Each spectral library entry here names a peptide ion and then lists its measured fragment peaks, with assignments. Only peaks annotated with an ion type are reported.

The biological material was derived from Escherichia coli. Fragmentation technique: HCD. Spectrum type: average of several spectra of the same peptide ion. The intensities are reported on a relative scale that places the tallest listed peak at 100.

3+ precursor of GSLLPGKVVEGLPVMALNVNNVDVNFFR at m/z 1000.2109
240.135 [44] <b3-H2O>
258.146 [34] <b3>
283.178 [16] <int PGK>
299.173 [11] <int ALN>
310.215 [32] <int LPV>
322.189 [16] <y2>
343.236 [9] <a4>
371.231 [19] <b4>
469.255 [10] <y3>
575.846 [9] <b12++>
583.304 [36] <y4>
610.364 [13] <int PGKVVE>
682.371 [36] <y5>
752.469 [13] <b8>
797.397 [51] <y6>
896.469 [27] <y7>
1010.511 [29] <y8>
1037.609 [19] <b11>
1124.554 [100] <y9>
1150.694 [64] <b12>
1206.596 [28] <y10-NH3>
1223.622 [42] <y10>
1320.642 [21] <y11-NH3>
1337.669 [79] <y11>
1433.726 [12] <y12-NH3>
1521.779 [24] <y13>
1652.830 [11] <y14>
Est. probability: 99%

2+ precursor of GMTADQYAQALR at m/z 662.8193
136.076 [47] <imm(Y)>
145.097 [27] <int TA-CO>
155.083 [9] <int TA-H2O>
158.093 [17] <y1-NH3>
159.076 [6] <int AD-CO>
161.074 [37] <a2>
173.092 [25] <int TA>
175.119 [100] <y1>
187.072 [7] <int AD>
189.070 [39] <b2>
244.094 [19] <int DQ>
270.110 [10] <int TAD-H2O>
271.144 [6] <int AQA>
271.175 [9] <y2-NH3>
272.107 [42] <b3-H2O>
288.121 [16] <int TAD>
288.203 [31] <y2>
290.118 [31] <b3>
313.187 [6] <int QAL>
342.215 [6] <y3-NH3>
343.146 [19] <b4-H2O>
359.240 [31] <y3>
458.174 [12] <b5-H2O>
487.298 [28] <y4>
558.335 [74] <y5>
721.399 [74] <y6>
832.437 [20] <y7-NH3>
849.462 [63] <y7>
947.457 [9] <y8-NH3>
964.486 [89] <y8>
1035.524 [48] <y9>
1136.566 [32] <y10>
1137.584 [16] <y10 isotope>
Est. probability: 99%